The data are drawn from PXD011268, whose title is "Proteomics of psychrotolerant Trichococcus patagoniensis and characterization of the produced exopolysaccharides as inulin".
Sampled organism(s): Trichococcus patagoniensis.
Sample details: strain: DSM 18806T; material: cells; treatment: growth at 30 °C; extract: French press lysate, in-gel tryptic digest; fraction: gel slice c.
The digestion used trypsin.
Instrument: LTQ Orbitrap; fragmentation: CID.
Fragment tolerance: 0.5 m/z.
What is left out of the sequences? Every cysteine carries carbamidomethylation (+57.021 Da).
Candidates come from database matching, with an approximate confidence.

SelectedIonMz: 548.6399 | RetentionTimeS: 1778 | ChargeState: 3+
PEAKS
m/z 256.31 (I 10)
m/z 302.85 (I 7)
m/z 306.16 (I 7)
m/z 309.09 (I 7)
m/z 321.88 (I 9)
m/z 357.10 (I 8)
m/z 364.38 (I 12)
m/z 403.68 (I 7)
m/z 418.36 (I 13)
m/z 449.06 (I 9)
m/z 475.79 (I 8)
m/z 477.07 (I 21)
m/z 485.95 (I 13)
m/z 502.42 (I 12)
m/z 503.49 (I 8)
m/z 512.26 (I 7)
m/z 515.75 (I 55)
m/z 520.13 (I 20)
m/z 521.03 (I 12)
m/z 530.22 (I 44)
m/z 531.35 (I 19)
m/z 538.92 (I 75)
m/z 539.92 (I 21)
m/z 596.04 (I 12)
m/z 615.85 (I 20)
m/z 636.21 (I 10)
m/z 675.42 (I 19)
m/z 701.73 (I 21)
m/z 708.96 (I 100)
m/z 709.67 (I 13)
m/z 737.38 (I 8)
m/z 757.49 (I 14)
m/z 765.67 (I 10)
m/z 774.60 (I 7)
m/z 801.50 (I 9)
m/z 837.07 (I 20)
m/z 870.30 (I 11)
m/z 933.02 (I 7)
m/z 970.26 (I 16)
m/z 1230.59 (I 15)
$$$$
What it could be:
1. VKGEPMDIVADTIKK (confidence 0.99)
Elemental formula: C72H126N18O23S | Error: +0.9 ppm | Matched intensity: 37% | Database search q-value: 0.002 | Order not shown by the fragments: G3-E4, D7-I8, D11-K15
Identified fragments: 708.96 is y13++ | 515.75 is y14+++ | 615.85 is y11++ | 675.42 is y6 | 1230.59 is y11 | 757.49 is b7 or y7-NH3 | 870.30 is b8 | 256.31 is b5++ | 321.88 is b6++ | 774.60 is y7 | 302.85 is y5++